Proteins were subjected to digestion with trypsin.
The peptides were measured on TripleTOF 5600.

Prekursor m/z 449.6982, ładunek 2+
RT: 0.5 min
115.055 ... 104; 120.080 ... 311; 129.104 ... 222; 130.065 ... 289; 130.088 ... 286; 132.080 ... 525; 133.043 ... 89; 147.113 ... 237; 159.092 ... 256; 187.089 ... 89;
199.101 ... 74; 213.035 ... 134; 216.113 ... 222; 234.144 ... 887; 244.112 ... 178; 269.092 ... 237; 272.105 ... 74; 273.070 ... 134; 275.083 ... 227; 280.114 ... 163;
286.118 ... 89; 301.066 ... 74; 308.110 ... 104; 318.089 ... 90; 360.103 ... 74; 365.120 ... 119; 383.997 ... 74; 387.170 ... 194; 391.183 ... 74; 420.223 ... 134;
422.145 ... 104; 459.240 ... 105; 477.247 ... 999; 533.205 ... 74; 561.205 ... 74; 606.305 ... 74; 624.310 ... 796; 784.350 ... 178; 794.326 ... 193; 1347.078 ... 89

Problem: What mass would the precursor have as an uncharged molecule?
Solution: Take the m/z, subtract 1.00728, multiply what remains by 2, and you get 897.382 Da.

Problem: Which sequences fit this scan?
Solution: NC[Carbamidomethyl]FGWSK
Est. probability: 99%

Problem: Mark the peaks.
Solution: 120.080 (F immonium), 130.088 (y1-NH3), 133.043 (C(cam) immonium), 147.113 (y1), 159.092 (W immonium), 234.144 (y2), 275.083 (b2), 420.223 (y3), 422.145 (b3), 459.240 (y4-H2O), 477.247 (y4), 606.305 (y5-H2O), 624.310 (y5), 784.350 (y6)

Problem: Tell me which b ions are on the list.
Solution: b2 and b3.